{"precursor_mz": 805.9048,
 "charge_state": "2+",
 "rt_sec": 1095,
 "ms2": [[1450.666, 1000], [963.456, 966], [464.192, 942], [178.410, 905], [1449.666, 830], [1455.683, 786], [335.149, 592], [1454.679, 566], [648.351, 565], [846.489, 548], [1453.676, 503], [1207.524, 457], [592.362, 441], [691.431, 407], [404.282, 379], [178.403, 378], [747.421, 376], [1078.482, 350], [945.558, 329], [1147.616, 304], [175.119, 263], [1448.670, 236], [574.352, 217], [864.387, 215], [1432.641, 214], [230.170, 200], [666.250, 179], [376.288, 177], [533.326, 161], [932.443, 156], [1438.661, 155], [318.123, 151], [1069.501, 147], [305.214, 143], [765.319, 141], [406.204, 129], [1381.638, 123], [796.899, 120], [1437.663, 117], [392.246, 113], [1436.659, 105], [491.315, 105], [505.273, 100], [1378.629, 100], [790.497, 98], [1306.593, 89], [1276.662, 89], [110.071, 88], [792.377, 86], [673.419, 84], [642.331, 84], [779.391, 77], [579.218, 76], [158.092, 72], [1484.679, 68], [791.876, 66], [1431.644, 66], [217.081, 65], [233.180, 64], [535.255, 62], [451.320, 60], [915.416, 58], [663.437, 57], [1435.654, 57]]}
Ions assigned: {"y1 +R": 175.119, "y2 +C[Carbamidomethyl]": 335.149, "y3 +E": 464.192, "y4 +D": 579.218, "y5 +S": 666.250, "y6 +V": 765.319, "y7 +V": 864.387, "y8 +V": 963.456, "y9 +D": 1078.482, "y10 +E": 1207.524, "b1 +[TMTpro]-V": 404.282, "b2 +E": 533.326, "b3 +D": 648.351, "b4 +V": 747.421, "b5 +V": 846.489, "b6 +V": 945.558, "b8 +SD": 1147.616, "b9 +E": 1276.662, "y1-NH3": 158.092, "y2-NH3": 318.123, "a1": 376.288, "precursor-H2O++": 796.899, "tag ion": 305.214}
Sequences that fit:
- [TMTpro]-VEDVVVSDEC[Carbamidomethyl]R [99%]
Modified residues: a TMTpro tag on the N-terminus and carbamidomethylation on C10; Molecular formula: C60[13C]7H112N16[15N]2O25S; Monoisotopic mass: 1609.7942 Da; Share of listed intensity explained: 45%; Bond coverage: 10 of 10; Precursor neutral mass: 1609.795 Da

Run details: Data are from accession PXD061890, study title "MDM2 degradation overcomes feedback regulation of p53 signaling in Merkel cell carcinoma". Sample origin: Homo sapiens. The protease used was trypsin. Which instrument and fragmentation? Orbitrap Fusion Lumos and HCD.